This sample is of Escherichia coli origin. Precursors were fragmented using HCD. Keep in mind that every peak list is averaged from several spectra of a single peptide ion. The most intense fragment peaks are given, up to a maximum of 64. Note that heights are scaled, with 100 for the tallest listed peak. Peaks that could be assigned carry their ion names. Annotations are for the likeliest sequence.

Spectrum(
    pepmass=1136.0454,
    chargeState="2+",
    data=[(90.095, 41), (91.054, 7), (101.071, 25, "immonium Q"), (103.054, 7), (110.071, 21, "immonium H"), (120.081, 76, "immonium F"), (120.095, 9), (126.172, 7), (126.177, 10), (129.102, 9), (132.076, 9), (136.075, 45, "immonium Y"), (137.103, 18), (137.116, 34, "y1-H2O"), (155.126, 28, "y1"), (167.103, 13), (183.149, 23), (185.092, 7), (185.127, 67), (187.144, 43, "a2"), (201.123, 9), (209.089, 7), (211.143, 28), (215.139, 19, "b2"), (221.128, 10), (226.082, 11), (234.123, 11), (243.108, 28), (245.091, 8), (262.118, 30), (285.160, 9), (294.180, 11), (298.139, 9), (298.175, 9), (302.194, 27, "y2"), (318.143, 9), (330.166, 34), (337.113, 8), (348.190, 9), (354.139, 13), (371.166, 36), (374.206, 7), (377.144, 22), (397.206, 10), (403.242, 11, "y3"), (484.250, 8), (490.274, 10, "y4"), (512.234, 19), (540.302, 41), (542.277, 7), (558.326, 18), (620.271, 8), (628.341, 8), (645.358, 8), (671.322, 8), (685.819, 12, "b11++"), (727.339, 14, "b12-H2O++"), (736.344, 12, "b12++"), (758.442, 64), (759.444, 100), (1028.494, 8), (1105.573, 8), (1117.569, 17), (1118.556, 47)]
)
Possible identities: {"TLFGDHER(+10)FEQTYFSTFK(+8)": "fairly high"}
PTMs: a heavy SILAC label on R8 and a heavy SILAC label on K18 | Formula: C93[13C]12H145N19[15N]6O31 | Bonds covered: 7 of 17 | Organism: Escherichia coli | Order taken from the database: T1-L2, F3-Q11, Y13-F14